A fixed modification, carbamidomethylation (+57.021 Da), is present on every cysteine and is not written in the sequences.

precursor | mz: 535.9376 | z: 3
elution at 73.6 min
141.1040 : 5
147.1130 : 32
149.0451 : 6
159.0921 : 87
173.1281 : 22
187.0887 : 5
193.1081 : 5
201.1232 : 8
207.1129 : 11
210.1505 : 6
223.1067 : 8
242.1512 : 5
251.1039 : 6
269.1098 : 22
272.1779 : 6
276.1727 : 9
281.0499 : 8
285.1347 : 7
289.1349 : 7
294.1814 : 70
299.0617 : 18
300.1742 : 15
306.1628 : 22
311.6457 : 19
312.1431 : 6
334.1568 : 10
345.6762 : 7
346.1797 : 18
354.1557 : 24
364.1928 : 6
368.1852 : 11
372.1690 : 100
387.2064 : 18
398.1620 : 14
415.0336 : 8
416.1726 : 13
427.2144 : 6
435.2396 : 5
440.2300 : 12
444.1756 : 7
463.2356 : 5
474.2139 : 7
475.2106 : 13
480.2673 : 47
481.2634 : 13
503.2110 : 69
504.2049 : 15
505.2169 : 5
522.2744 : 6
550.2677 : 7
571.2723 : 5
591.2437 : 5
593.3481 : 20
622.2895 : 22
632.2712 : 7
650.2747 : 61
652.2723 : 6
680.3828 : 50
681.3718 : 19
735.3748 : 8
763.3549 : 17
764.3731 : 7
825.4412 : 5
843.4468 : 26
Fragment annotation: y1 147.1130 | y2 294.1814 | y3 480.2673 | y4 593.3481 | y5 680.3828 | y6 843.4468 | b3 372.1690 | b4 503.2110 | b5 650.2747 | b6 763.3549 | y2-H2O 276.1727 | y3-NH3 463.2356 | y6-H2O 825.4412 | b3-H2O 354.1557 | b5-H2O 632.2712 | a2 207.1129 | int SL-CO 173.1281 | int SL 201.1232 | int YS 251.1039 | int HM 269.1098 | int LW-CO 272.1779 | int FH 285.1347 | int LW 300.1742 | int WF-CO 306.1628 | int WF 334.1568 | int SLW 387.2064 | int YSLW 550.2677 | Imm-W 159.0921
Peptide: SFHMFIYSLWFK, 99%
PTMs: none
Molecular formula: C82H108N16O16S
Intensity explained: 70%
Bonds covered: 9 of 11
From protein: Epididymal secretory protein E3-alpha (EDDM3A, Q14507)
Position in protein: 64-75
Protein's organism: Homo sapiens
Order not fixed by the main ion series: S1-H3

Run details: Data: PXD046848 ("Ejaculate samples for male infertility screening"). The sample was prepared from Homo sapiens. The protease here was trypsin. MS/MS acquired on Q Exactive HF.